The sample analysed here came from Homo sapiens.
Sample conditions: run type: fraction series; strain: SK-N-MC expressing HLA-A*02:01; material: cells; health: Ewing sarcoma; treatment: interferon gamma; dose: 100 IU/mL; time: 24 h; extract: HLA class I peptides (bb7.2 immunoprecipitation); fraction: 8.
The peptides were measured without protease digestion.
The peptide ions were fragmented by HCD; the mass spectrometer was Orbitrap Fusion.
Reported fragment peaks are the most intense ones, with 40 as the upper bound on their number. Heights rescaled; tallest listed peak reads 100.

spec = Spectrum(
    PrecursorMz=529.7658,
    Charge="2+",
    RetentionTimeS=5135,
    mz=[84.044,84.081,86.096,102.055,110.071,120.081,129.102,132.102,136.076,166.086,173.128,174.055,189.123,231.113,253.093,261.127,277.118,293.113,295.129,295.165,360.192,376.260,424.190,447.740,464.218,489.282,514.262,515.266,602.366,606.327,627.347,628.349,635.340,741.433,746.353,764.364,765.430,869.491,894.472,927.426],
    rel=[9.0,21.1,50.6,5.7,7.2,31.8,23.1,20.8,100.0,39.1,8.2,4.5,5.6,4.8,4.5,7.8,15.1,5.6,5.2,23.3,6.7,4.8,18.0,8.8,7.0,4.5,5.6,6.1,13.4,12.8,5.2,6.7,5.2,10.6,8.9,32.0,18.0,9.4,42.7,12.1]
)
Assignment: M[Oxidation]LYPGSVYL, almost certain, 98%
Mass error: +1.5 ppm
Intensity explained: 45%
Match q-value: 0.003
Protein: Phosphatidylserine lipase ABHD16A (ABHD16A, O95870)
Taxon: Homo sapiens
Order not shown by the fragments: M1-L2, P4-V7
Annotated peaks:
86.10,imm(L/I)
132.10,y(1)
136.08,imm(Y)
261.13,b(2)
295.17,y(2)
360.19,b(3)-CH4SO
424.19,b(3)
635.34,y(6)
746.35,b(7)-H2O
764.36,b(7)
927.43,b(8)